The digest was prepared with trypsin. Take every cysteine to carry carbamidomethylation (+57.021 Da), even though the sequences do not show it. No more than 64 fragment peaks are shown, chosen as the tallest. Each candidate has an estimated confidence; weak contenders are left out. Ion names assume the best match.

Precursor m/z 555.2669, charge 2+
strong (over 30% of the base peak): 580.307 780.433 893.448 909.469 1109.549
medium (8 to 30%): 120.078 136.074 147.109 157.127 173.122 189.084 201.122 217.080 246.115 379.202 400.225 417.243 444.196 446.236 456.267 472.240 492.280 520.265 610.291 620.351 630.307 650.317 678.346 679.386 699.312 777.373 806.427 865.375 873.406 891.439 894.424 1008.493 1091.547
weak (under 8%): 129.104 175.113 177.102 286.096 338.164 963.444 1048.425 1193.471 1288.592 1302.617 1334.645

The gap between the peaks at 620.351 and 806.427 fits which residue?
Between the peaks lies a gap of 186.076, matching tryptophan (W), for which the residue mass is 186.079.

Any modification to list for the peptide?
No modifications to list.

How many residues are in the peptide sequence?
A total of 9 residues.

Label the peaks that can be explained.
| m/z | ion |
|---|---|
| 379.20 | y3 +TMK |
| 492.28 | y4 +I |
| 620.35 | y5 +Q |
| 806.43 | y6 +W |
| 893.45 | y7 +S |
| 1008.49 | y8 +D |
| 217.08 | b2 +TD |
| 129.10 | y1-H2O |
| 189.08 | a2 |

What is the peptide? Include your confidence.
1. TDSWQITMK | high, 99%

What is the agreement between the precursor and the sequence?
Taking 555.2684 as the calculated m/z, the error equals -2.7 ppm.

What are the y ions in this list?
y3, y4, y5, y6, y7 and y8.